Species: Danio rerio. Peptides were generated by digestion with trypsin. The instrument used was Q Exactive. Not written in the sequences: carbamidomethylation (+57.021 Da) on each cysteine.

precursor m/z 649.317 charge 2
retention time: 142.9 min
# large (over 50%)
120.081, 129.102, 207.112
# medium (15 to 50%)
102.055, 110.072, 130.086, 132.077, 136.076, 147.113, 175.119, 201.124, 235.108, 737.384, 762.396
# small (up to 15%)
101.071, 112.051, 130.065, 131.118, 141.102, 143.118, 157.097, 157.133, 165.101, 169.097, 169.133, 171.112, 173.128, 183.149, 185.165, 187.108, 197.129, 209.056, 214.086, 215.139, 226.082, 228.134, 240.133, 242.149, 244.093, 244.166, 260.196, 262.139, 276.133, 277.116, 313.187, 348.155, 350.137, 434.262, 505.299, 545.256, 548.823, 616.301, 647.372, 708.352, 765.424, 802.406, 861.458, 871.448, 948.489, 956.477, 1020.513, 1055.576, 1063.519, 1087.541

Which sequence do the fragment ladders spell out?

Charge 2+ and m/z 649.317 put the neutral mass of the precursor at 1296.619 Da.

y series, reading in from the C-terminus, initial value water plus a proton (19.018):
y1 147.113: +128.095 = K
y2 260.196: +113.083 = L/I
y4 434.262: +174.066 = a mass that would fit S + S
y5 505.299: +71.037 = A
y7 647.372: +142.073 = a mass that would fit A + A
y8 762.396: +115.024 = D
y9 861.458: +99.062 = V
y10 948.489: +87.031 = S
y11 1063.519: +115.030 = D
Remaining mass between the last y ion and MH+: 234.11 = a gap consistent with A + Y, or F + S, or H + P

The b-ion series, read from the N-terminus, with a start of 1.007 (one proton):
b2 235.108: +234.101 = a gap consistent with A + Y, or F + S, or H + P
b3 350.137: +115.029 = D

These singly charged ions give only part of the sequence: [gap 234.101]DSVD[gap 142.073]A[gap 174.066]LK. Mass does not tell L from I, so L stands for either.

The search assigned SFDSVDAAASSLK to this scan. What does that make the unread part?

SF weighs 234.100, for the gap of 234.101.
AA weighs 142.074, for the gap of 142.073.
SS weighs 174.064, for the gap of 174.066.
The peptide's calculated mass is 1296.620 Da.

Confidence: 99%
Labelled peaks:
m/z 120.081: imm F
m/z 207.112: a2+
m/z 129.102: y1-H2O+
m/z 147.113: y1+
m/z 130.086: y1-NH3+
m/z 235.108: b2+
m/z 762.396: y8+
m/z 1063.519: y11+
m/z 505.299: y5+
m/z 948.489: y10+
m/z 647.372: y7+
m/z 434.262: y4+
m/z 350.137: b3+
m/z 260.196: y2+
m/z 861.458: y9+